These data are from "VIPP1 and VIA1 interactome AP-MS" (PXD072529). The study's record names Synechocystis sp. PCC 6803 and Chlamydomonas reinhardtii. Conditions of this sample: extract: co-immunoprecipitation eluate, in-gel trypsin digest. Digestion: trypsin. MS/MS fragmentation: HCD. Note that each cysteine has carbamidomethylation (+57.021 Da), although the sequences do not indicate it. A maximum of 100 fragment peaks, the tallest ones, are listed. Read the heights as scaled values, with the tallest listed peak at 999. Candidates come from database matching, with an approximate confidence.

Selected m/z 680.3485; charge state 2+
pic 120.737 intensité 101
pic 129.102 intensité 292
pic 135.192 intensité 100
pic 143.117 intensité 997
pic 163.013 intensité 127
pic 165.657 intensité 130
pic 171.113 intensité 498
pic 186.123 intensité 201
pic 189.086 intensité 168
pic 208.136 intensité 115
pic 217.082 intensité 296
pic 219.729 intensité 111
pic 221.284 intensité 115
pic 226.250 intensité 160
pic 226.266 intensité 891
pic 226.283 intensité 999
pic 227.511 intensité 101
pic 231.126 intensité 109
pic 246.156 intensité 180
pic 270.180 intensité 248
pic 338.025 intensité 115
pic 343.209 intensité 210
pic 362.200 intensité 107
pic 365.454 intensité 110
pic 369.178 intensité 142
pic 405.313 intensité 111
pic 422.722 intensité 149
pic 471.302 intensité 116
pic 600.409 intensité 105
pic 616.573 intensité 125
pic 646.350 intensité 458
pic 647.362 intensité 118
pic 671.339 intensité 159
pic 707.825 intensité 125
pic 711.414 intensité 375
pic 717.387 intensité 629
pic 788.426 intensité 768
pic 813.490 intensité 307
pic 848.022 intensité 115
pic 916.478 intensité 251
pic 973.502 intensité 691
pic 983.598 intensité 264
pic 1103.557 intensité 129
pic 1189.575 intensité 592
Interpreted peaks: 246.156 is y_2+; 646.350 is y_6+; 717.387 is y_7+; 788.426 is y_8+; 916.478 is y_9+; 973.502 is y_10+; 1189.575 is y_12+; 171.113 is b_2+; 369.178 is b_4-H2O+; 143.117 is a_2+; 671.339 is precursor-H2O++; 189.086 is internal SE-CO; 217.082 is internal SE
Proposed peptide: AVSEGQAASALEAR
Assignment confidence: high
Modifications: none
Calculated monoisotopic mass: 1358.6790 Da
Precursor mass error: +2.5 ppm
Share of listed intensity explained: 48%
Measured neutral mass: 1358.682 Da
Residues whose order the peaks leave open: A1-V2, S3-E4, S9-E12, A13-R14